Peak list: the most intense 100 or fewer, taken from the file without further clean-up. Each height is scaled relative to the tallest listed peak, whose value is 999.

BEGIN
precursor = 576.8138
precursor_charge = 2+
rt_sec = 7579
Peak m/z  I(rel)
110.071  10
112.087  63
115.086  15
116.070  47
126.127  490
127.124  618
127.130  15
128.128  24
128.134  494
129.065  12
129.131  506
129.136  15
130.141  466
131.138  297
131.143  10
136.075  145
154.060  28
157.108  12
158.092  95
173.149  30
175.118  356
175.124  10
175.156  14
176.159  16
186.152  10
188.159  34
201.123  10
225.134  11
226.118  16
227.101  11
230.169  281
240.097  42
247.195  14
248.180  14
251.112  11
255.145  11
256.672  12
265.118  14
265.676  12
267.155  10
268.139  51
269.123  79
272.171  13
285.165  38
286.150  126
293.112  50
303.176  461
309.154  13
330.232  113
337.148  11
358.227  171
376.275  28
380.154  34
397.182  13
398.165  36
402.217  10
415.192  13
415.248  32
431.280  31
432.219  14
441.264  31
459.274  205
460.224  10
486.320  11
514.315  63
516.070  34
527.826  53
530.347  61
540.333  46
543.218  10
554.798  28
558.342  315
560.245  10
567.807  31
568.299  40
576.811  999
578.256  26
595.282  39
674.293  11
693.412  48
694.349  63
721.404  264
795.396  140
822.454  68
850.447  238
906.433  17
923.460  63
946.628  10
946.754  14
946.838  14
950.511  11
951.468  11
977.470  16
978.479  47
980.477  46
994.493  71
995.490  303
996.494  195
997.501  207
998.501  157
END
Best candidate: [TMT6plex]-QTVYEQR (99%)
Modifications: a TMT 6/10/11-plex tag on the N-terminus; Elemental formula: C47[13C]4H82N13[15N]O16; Bond coverage: 6 of 6; From protein: SAM domain-containing protein (CHLRE_01g004550v5, A0A2K3E531); Organism: Chlamydomonas reinhardtii; Precursor neutral mass: 1151.613 Da; Order not fixed by the main ion series: none
Fragment assignments:
* 175.118 = y1 +R
* 303.176 = y2 +Q
* 432.219 = y3 +E
* 595.282 = y4 +Y
* 694.349 = y5 +V
* 795.396 = y6 +T
* 358.227 = b1 +[TMT6plex]-Q
* 459.274 = b2 +T
* 558.342 = b3 +V
* 721.404 = b4 +Y
* 850.447 = b5 +E
* 157.108 = y1-H2O
* 158.092 = y1-NH3
* 285.165 = y2-H2O
* 286.150 = y2-NH3
* 415.192 = y3-NH3
* 441.264 = b2-H2O
* 540.333 = b3-H2O
* 330.232 = a1
* 431.280 = a2
* 530.347 = a3
* 693.412 = a4
* 822.454 = a5
* 567.807 = parent-H2O^2
* 568.299 = parent-NH3^2
* 576.811 = parent^2
* 201.123 = int TV
* 265.118 = int YE-CO
* 293.112 = int YE
* 112.087 = imm. R-NH3
* 136.075 = imm. Y
* 230.169 = intact tag
* 126.127 = tag reporter
* 127.124 = tag reporter
* 127.130 = tag reporter
* 128.128 = tag reporter
* 128.134 = tag reporter
* 129.131 = tag reporter
* 129.136 = tag reporter
* 130.141 = tag reporter
* 131.138 = tag reporter
* 131.143 = tag reporter

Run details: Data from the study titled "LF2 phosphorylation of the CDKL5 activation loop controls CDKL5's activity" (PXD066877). Origin (species): Chlamydomonas reinhardtii. The sample: method: TMT 6-plex, Q Exactive Plus. Proteins were digested with trypsin. Fragmentation method: HCD.